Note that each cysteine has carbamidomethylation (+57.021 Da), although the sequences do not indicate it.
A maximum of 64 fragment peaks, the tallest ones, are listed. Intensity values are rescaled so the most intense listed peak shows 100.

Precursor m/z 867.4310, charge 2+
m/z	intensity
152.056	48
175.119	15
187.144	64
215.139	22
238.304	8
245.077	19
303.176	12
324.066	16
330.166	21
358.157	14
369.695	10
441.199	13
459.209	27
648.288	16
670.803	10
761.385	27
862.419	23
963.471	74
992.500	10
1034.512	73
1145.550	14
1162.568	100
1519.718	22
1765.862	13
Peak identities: 1162.568 y10, 963.471 y8, 1034.512 y9, 187.144 a2, 459.209 b4, 761.385 y6, 862.419 y7, 1519.718 y13, 215.139 b2, 330.166 b3, 245.077 int. DE, 648.288 y5, 175.119 y1, 358.157 int. IDE, 1145.550 y10-NH3, 441.199 b4-H2O, 303.176 y2
First choice: TIDEIQATTLTDEQR (99%)
Formula: C71H120N20O30; Precursor mass error: -0.3 ppm; Bond coverage: 11 of 14

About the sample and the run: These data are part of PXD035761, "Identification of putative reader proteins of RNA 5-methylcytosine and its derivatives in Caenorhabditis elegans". The sample material stems from Caenorhabditis elegans. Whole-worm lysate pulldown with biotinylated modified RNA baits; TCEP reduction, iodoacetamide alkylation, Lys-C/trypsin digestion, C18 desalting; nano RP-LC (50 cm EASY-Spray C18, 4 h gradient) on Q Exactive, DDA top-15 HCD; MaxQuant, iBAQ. Sample conditions: material: whole worm lysate, RNA bait pulldown; time: gravid adult; medium: NGM plates with E. coli HB101. Enzyme used for proteolysis: trypsin. Instrument of acquisition: Q Exactive. The peak lists were processed by MaxQuant, which moves fragments of known charge to their 1+ m/z.